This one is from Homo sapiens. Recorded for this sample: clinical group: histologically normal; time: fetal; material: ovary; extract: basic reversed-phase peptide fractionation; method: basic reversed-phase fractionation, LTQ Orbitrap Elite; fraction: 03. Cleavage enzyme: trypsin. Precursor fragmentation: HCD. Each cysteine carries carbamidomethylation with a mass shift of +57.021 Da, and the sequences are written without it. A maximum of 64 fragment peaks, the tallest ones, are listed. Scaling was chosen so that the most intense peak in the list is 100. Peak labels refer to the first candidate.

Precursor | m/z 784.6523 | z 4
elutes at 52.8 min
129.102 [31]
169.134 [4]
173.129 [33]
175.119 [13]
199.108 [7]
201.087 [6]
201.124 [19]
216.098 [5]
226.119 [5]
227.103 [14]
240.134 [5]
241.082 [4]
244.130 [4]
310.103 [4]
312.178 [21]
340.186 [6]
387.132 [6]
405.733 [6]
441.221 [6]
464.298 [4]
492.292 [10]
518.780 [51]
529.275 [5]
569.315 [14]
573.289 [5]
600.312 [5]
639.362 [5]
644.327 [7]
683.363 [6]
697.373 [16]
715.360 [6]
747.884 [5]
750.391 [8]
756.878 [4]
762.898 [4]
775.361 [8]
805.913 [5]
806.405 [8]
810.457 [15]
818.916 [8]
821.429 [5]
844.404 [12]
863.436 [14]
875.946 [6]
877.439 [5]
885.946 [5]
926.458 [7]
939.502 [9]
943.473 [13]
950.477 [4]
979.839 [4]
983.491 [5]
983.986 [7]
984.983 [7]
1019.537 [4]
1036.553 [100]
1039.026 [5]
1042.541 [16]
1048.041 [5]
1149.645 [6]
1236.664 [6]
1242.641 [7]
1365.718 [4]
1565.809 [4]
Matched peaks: y1 (175.119) | y2 (312.178) | y3 (441.221) | y4 (569.315) | y5 (697.373) | y6 (810.457) | y6 2+ (405.733) | y7 (939.502) | y8 (1036.553) | y8 2+ (518.780) | y9 (1149.645) | y10 (1236.664) | y11 (1365.718) | y11 2+ (683.363) | y12 2+ (747.884) | y13 (1565.809) | y14 2+ (818.916) | y15 2+ (875.946) | y16 2+ (926.458) | y17 2+ (983.491) | y27 4+ (762.898) | b2 (201.124) | b5 (573.289) | b6 (644.327) | b7 (715.360) | b8 (844.404) | b9 (943.473) | b10 (1042.541) | b14 2+ (750.391) | b16 2+ (821.429) | b17 2+ (885.946) | b18 2+ (950.477) | y5-H2O 2+ (340.186) | y8-NH3 (1019.537) | y18-NH3 2+ (1039.026) | b17-NH3 2+ (877.439) | b19-H2O 2+ (984.983) | a2 (173.129) | int(PE-CO) (199.108) | int(AE) (201.087) | int(NT) (216.098) | int(PE) (227.103) | int(DK) (244.130) | y17 2+ 13C (983.986)
Ranking: {"SLEDKAAEVVKNTNAAEESLPEIQKEHR": 0.99}
Share of listed intensity explained: 78%
Cleavages seen: 25 of 27
From protein: Structural maintenance of chromosomes protein 4 (SMC4, Q9NTJ3)
Position in protein: 964-991
Species: Homo sapiens
Order not fixed by the main ion series: E3-K5